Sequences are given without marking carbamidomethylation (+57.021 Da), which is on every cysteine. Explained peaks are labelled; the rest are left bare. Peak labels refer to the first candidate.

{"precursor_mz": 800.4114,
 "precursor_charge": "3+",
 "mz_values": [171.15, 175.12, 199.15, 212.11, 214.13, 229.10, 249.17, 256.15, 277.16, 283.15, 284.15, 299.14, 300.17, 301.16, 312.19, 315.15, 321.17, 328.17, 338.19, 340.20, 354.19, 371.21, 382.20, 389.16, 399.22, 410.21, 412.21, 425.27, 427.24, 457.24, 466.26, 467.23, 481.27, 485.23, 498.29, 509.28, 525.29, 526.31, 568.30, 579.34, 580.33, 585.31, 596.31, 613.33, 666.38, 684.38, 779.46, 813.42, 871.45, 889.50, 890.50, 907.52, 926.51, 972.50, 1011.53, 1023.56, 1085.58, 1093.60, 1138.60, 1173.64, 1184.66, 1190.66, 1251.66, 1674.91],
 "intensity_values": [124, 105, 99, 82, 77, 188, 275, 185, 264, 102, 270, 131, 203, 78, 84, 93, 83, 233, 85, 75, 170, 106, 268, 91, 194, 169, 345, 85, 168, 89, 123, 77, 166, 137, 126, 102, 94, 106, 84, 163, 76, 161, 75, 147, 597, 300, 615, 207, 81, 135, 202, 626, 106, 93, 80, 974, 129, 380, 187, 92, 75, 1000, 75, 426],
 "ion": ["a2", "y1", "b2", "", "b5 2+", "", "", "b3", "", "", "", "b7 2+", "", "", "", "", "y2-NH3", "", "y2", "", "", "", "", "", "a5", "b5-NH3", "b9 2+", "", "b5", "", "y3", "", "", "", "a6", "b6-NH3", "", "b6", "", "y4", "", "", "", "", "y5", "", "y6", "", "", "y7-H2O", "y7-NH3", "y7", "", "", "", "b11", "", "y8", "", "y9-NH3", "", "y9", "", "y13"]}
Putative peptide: VVGGNVAKPNSWPWQISLQYR (prob. 0.99)
PTMs: none; Theoretical neutral mass: 2398.2546 Da; Precursor error: -17.6 ppm; Share of listed intensity explained: 59%; Organism: Sparus aurata; Measured neutral mass: 2398.212 Da; Stretches of unproven order: G4-N5, N10-S11

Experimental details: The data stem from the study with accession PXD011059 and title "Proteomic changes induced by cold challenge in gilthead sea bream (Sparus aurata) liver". Organism of origin: Sparus aurata. Sample conditions: material: liver (pool of three fish); time: t2 (end of 4-week cold maintenance at 11 °C); medium: experimental feed formulation; setting: recirculating aquaculture system tanks; extract: urea/thiourea/CHAPS protein extract, filter-aided tryptic digest. Digested with trypsin. Spectra were acquired on Q-Tof Ultima. Low-resolution MS/MS; allow 0.5 m/z on fragment masses.